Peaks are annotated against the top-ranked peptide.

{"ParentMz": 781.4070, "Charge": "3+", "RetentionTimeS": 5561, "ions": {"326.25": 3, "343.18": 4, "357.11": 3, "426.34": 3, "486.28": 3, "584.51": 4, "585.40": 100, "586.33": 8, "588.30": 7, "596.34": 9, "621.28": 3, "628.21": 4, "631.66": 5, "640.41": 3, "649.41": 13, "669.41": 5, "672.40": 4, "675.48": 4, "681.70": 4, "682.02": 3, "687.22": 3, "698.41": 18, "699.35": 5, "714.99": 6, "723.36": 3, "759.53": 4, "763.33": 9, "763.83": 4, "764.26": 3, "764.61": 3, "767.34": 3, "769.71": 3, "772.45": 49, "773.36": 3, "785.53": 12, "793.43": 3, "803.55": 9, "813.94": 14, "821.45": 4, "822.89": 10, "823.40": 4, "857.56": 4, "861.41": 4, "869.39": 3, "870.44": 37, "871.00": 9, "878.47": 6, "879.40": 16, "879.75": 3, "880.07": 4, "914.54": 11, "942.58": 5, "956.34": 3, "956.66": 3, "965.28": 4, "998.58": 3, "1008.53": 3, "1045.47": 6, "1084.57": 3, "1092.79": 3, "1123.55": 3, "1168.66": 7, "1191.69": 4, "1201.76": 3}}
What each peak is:
  585.40 y5+
  698.41 y6+
  785.53 y7+
  914.54 y8+
  1045.47 y9+
  723.36 y13++
  1008.53 y18++
  426.34 b5+
  669.41 b7+
  998.58 b10+
  1168.66 b12+
  649.41 b13++
  822.89 b16++
  1084.57 b21++
  813.94 b16-H2O++
  870.44 b17-H2O++
  879.40 b17++ or b9-H2O+
  586.33 y5+ isotope
  699.35 y6+ isotope
Shortlist:
1. AALAVSRPMTAVEMESLPLAER (firm)
Modified residues: none; Elemental formula: C100H172N28O32S2; Theoretical neutral mass: 2341.2134 Da; Mass error: -6.1 ppm; Explained intensity: 55%; Bond coverage: 12 of 21; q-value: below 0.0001; Protein's organism: Prymnesium parvum; Order not fixed by the main ion series: A1-A4, S6-R7, P8-M9, A11-V12, P18-E21

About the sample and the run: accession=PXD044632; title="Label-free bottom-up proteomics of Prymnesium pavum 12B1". Source organism: Prymnesium parvum. Sample details: strain: 12B1; material: lyophilized cell pellet; extract: tryptic peptides (urea/SDS lysate). For digestion, trypsin was used. The instrument was Orbitrap Fusion, and the fragmentation method was CID. Fragment tolerance: 0.5 m/z.